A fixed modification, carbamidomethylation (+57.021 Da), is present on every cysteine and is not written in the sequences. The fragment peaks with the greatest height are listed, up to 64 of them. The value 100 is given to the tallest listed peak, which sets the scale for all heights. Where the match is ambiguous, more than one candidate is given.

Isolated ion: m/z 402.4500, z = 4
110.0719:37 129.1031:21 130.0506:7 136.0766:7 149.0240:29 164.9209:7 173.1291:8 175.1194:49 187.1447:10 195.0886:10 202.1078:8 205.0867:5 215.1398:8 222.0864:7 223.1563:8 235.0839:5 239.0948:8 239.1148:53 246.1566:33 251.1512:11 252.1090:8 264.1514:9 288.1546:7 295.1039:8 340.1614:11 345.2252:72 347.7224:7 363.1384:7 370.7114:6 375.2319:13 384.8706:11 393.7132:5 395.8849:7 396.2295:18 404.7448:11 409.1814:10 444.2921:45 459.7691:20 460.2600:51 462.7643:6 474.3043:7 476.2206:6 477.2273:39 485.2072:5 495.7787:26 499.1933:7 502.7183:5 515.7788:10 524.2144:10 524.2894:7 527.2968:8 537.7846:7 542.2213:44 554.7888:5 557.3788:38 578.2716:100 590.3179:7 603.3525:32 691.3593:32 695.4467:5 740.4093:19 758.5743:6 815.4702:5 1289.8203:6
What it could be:
* THTSDEQNHLVVAR [90%]
PTMs: none; Elemental formula: C66H107N23O24; Calculated monoisotopic mass: 1605.7859 Da; Mass error: -9.3 ppm; Explained intensity: 48%; Protein match: Histone-binding protein RBBP7 (RBBP7, Q16576); Position in protein: 69-82; Measured neutral mass: 1605.771 Da
Peak assignments:
ion	m/z
Imm-H	110.0719
y(1)	175.1194
internal-HL-CO	223.1563
b(2)	239.1148
y(2)	246.1566
internal-HL	251.1512
internal-NH	252.1090
b(3)	340.1614
y(3)	345.2252
y(6)++	347.7224
y(7)-NH3++	396.2295
y(7)++	404.7448
b(4)-H2O	409.1814
y(4)	444.2921
y(8)-NH3++	460.2600
b(5)-H2O	524.2144
y(9)-H2O++	524.2894
b(5)	542.2213
y(5)	557.3788

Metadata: The sample comes from Homo sapiens. The data were collected using HCD fragmentation.